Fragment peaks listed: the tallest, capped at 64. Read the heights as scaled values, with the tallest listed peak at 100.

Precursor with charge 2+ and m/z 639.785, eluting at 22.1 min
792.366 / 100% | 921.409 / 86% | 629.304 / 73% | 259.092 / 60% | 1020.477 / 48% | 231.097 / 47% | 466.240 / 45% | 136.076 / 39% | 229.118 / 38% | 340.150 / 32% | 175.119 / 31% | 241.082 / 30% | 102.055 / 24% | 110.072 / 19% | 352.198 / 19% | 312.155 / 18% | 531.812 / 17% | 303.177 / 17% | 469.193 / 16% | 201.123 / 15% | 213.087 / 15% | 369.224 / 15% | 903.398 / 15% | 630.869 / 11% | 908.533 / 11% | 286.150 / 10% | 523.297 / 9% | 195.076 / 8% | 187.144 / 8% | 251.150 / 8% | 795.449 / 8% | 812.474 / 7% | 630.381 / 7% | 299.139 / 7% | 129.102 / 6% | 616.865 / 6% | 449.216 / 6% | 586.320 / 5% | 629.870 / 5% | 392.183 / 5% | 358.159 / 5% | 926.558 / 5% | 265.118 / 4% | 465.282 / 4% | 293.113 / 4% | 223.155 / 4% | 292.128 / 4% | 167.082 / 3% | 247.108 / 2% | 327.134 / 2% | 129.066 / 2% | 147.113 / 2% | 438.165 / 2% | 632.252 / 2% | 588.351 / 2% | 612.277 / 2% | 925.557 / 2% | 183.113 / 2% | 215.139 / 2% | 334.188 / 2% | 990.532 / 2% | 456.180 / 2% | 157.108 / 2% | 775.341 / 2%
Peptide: EEVEYYYQR (0.99)
Mods: none
Elemental formula: C58H79N13O20
Calculated monoisotopic mass: 1277.5564 Da
Intensity explained: 76%
Organism: Homo sapiens
Precursor neutral mass: 1277.555 Da
Stretches of unproven order: none
Peak identities:
175.119: y1
303.177: y2
466.240: y3
629.304: y4
792.366: y5
921.409: y6
1020.477: y7
259.092: b2
358.159: b3
157.108: y1-H2O
286.150: y2-NH3
449.216: y3-NH3
612.277: y4-NH3
775.341: y5-NH3
903.398: y6-H2O
241.082: b2-H2O
340.150: b3-H2O
469.193: b4-H2O
632.252: b5-H2O
102.055: a1
231.097: a2
201.123: int. EV-CO
229.118: int. EV
265.118: int. EY-CO
292.128: int. YQ
293.113: int. EY
299.139: int. YY-CO
327.134: int. YY
392.183: int. VEY
136.076: Y immonium
Apparently also in the isolation window: TIHLSSIRPPR, charge 2, m/z 638.88; its peaks: b2 215.139, b3 352.198, y3 369.224, b4 465.282, y7 812.474, b8 908.533, y8 925.557

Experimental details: Species: Homo sapiens. The sample: run type: fraction series; strain: Hep3B; material: cells; health: hepatocellular carcinoma; method: Q Exactive, data-dependent LC-MS/MS; fraction: fraction 15. Fragmentation by HCD.